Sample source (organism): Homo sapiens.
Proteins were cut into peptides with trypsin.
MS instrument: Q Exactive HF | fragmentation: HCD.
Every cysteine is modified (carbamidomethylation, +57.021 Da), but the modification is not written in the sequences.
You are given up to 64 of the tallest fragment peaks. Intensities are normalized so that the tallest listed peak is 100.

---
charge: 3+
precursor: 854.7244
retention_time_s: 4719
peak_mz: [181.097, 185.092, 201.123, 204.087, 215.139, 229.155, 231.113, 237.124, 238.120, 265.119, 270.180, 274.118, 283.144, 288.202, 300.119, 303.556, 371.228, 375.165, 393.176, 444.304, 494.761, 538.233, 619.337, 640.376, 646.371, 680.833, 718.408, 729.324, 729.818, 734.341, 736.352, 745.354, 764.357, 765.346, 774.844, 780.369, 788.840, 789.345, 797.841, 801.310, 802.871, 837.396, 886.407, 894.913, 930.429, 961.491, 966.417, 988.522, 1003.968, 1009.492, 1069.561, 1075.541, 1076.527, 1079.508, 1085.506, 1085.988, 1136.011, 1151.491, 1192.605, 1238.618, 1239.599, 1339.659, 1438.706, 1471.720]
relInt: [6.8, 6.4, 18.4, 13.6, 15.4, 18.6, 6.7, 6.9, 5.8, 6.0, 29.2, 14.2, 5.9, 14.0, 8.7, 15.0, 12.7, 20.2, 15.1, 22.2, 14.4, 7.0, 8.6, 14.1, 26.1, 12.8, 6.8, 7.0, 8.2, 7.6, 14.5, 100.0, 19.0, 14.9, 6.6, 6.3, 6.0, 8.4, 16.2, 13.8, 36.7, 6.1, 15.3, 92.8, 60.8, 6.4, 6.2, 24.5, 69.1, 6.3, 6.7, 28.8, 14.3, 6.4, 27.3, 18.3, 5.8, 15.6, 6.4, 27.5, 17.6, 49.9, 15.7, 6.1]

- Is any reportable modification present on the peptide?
  The answer is yes: deamidation on N10.

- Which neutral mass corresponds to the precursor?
  That works out to 2561.151 Da: (m/z − 1.00728) × 3.

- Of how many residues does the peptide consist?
  The peptide has 22 residues.

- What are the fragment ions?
  y3: 444.304
y5: 646.371
y8: 988.522
y8 2+: 494.761
y11 2+: 680.833
y12 2+: 745.354
y13 2+: 802.871
y15 2+: 894.913
y16 2+: 930.429
y17 2+: 1003.968
y18 2+: 1085.506
y19 2+: 1136.011
b4: 393.176
y12-H2O 2+: 736.352
y15-NH3 2+: 886.407
b3-H2O: 274.118
b4-H2O: 375.165
b5-H2O: 538.233
int(PS): 185.092
int(TY-CO): 237.124
int(TY): 265.119
int(PSN(deam)): 300.119

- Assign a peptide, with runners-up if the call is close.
  GSFTYFAPSN(deam)EAWDNLDSDIRR 98%

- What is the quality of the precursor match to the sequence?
  Error +2.1 ppm vs. calculated m/z 854.7226.